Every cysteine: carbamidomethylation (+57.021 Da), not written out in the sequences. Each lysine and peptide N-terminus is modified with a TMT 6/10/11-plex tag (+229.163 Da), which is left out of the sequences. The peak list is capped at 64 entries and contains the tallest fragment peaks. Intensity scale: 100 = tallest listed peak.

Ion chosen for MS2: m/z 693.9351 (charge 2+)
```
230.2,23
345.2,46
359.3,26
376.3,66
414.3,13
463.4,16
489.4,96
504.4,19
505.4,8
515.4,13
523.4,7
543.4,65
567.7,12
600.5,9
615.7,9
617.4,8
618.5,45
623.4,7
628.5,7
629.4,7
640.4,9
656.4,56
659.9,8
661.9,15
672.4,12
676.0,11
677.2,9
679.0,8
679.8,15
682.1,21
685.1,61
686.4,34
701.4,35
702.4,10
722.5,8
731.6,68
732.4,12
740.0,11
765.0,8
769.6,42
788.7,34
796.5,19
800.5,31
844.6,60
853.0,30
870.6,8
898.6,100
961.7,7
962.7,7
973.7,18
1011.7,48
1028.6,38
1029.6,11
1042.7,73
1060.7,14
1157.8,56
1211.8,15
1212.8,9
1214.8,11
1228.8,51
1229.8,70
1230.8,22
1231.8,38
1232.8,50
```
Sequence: PSEILEIK
Match confidence: 99%
Formula: C58[13C]8H113N11[15N]2O18 | Calculated monoisotopic mass: 1385.8536 Da | Error: +1.5 ppm | Cleavages seen: 7 of 7 | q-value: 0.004 | Protein match: Protein-L-histidine N-pros-methyltransferase (METTL9, Q9H1A3) | Position in protein: 258-265 | Neutral mass: 1385.856 Da | Residues the ladder does not order: none
Fragment matches:
```
230.2,23 "unknown"
345.2,46 "unknown"
359.3,26 "y1-NH3"
376.3,66 "y1"
414.3,13 "b2"
463.4,16 "unknown"
489.4,96 "y2"
504.4,19 "unknown"
505.4,8 "unknown"
515.4,13 "a3"
523.4,7 "unknown"
543.4,65 "b3"
567.7,12 "unknown"
600.5,9 "y3-H2O"
615.7,9 "unknown"
617.4,8 "unknown"
618.5,45 "y3"
623.4,7 "unknown"
628.5,7 "a4"
629.4,7 "unknown"
640.4,9 "unknown"
656.4,56 "b4"
659.9,8 "unknown"
661.9,15 "unknown"
672.4,12 "unknown"
676.0,11 "unknown"
677.2,9 "unknown"
679.0,8 "unknown"
679.8,15 "unknown"
682.1,21 "unknown"
685.1,61 "parent-H2O²⁺"
686.4,34 "unknown"
701.4,35 "unknown"
702.4,10 "unknown"
722.5,8 "unknown"
731.6,68 "y4"
732.4,12 "y4 iso1"
740.0,11 "unknown"
765.0,8 "unknown"
769.6,42 "b5"
788.7,34 "unknown"
796.5,19 "unknown"
800.5,31 "unknown"
844.6,60 "y5"
853.0,30 "unknown"
870.6,8 "a6"
898.6,100 "b6"
961.7,7 "unknown"
962.7,7 "unknown"
973.7,18 "y6"
1011.7,48 "b7"
1028.6,38 "unknown"
1029.6,11 "unknown"
1042.7,73 "unknown"
1060.7,14 "y7"
1157.8,56 "unknown"
1211.8,15 "unknown"
1212.8,9 "unknown"
1214.8,11 "unknown"
1228.8,51 "unknown"
1229.8,70 "unknown"
1230.8,22 "unknown"
1231.8,38 "unknown"
1232.8,50 "unknown"
```

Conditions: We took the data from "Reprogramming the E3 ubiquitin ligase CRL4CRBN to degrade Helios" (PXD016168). This sample is of Homo sapiens origin. The sample: run type: fraction series; strain: Jurkat; material: cells; health: T-cell acute lymphoblastic leukemia cell line; time: 4 hours; tmt channels: vehicle (DMSO) x3, ALV1 1 µM, ALV2 1 µM; fraction: 22. The sample was digested using trypsin. Mass spectrometer Orbitrap Fusion Lumos, fragmentation CID. Fragment m/z values are accurate only to about 0.5.